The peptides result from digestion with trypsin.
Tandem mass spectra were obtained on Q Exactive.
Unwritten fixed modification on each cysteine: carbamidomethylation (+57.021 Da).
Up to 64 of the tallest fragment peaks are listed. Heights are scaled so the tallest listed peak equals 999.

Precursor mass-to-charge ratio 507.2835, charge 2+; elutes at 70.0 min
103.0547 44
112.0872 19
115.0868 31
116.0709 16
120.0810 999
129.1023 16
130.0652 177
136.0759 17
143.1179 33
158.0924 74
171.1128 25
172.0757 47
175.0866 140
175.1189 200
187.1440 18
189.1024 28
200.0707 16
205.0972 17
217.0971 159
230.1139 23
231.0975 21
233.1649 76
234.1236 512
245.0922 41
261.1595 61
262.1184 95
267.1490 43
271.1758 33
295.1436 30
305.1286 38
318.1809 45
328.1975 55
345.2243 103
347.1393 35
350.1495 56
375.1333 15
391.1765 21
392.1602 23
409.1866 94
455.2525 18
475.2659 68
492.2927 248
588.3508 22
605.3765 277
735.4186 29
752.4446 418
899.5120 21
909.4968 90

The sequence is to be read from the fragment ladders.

The precursor's neutral mass is 1012.552 Da, given m/z 507.2835 and charge 2+.

y-ion ladder, read starting at the C-terminus, from H2O plus a proton (19.018):
y1 175.1189: +156.1011 = R
y3 345.2243: +170.1054 = maybe A + V, or G + L/I; order not shown
y4 492.2927: +147.0684 = F
y5 605.3765: +113.0838 = L/I
y6 752.4446: +147.0681 = F
y7 899.5120: +147.0674 = F
Subtract the last y ion from the whole peptide (MH+): 114.05 = N

b series (read from the N-terminus; start 1.007, a proton):
b2 262.1184: +261.1111 = maybe F + N; order not shown
b3 409.1866: +147.0682 = F

These singly charged ions give only part of the sequence: NFFLF[170.1054]R. L = Leu or Ile.

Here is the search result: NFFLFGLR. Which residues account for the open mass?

Gap 170.1054 -> GL (170.106)
The peptide's calculated mass is 1012.549 Da.

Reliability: very high
Annotated peaks: 112.0872 -> immonium R-NH3; 120.0810 -> immonium F; 143.1179 -> int(GL-CO); 158.0924 -> y1-NH3; 171.1128 -> int(GL); 175.1189 -> y1; 205.0972 -> int(FG); 233.1649 -> int(FL-CO); 234.1236 -> a2; 245.0922 -> b2-NH3; 261.1595 -> int(FL); 262.1184 -> b2; 267.1490 -> int(FF-CO); 271.1758 -> y2-NH3; 295.1436 -> int(FF); 318.1809 -> int(LFG); 328.1975 -> y3-NH3; 345.2243 -> y3; 391.1765 -> b3-H2O; 392.1602 -> b3-NH3; 409.1866 -> b3; 475.2659 -> y4-NH3; 492.2927 -> y4; 588.3508 -> y5-NH3; 605.3765 -> y5; 735.4186 -> y6-NH3; 752.4446 -> y6; 899.5120 -> y7